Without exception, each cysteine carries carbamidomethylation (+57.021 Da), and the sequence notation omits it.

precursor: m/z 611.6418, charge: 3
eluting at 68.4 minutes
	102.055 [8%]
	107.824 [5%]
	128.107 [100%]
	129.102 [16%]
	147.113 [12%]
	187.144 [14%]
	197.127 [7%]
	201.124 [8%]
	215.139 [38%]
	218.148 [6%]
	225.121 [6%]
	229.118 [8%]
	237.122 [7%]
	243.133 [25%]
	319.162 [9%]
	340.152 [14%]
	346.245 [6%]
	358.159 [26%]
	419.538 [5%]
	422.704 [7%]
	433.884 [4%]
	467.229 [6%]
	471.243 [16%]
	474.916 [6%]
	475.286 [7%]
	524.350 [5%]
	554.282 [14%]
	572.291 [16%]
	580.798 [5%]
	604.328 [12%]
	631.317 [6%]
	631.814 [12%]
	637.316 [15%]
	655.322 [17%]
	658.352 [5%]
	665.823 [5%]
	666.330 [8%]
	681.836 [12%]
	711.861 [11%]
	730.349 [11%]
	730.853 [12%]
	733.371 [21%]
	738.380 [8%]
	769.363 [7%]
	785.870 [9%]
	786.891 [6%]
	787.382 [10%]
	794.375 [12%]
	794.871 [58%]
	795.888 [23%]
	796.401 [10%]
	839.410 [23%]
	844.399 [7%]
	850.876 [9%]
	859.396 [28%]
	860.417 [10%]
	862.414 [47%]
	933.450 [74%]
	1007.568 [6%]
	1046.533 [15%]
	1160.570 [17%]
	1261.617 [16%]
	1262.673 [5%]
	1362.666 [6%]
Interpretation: [Acetyl]-ISDLTTNLAEEEEKAK - confident
PTMs: acetylation on the N-terminus
Theoretical neutral mass: 1831.9051 Da
Precursor error: -0.8 ppm
Matched intensity: 70%
From protein: Myosin-11 (MYH11, P35749)
Order taken from the database: none
Identified fragments: immonium E = 102.055, a1+ = 128.107, y1-H2O+ = 129.102, y1+ = 147.113, y2-NH3+ = 201.124, a2+ = 215.139, y2+ = 218.148, b2-H2O+ = 225.121, int(DL) = 229.118, b2+ = 243.133, b3-H2O+ = 340.152, y3+ = 346.245, b3+ = 358.159, y7-H2O++ = 422.704, y8++ = 467.229, b4+ = 471.243, y4+ = 475.286, b5-H2O+ = 554.282, b5+ = 572.291, y10++ = 580.798, y5+ = 604.328, y11++ = 631.317, b6-H2O+ = 655.322, y12++ = 681.836, y6+ = 733.371, y13++ = 738.380, b7-H2O+ = 769.363, y14-H2O++ = 786.891, b7+ = 787.382, y14++ = 795.888, y15++ = 839.410, y7-H2O+ = 844.399, y7+ = 862.414, y8+ = 933.450, y9+ = 1046.533, y10+ = 1160.570, y11+ = 1261.617, y12+ = 1362.666

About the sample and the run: Source organism: Homo sapiens. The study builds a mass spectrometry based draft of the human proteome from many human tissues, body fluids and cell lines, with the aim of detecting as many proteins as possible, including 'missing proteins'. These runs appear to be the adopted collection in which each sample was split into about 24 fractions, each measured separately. The proteins underwent trypsin digestion. Fragmentation type: HCD.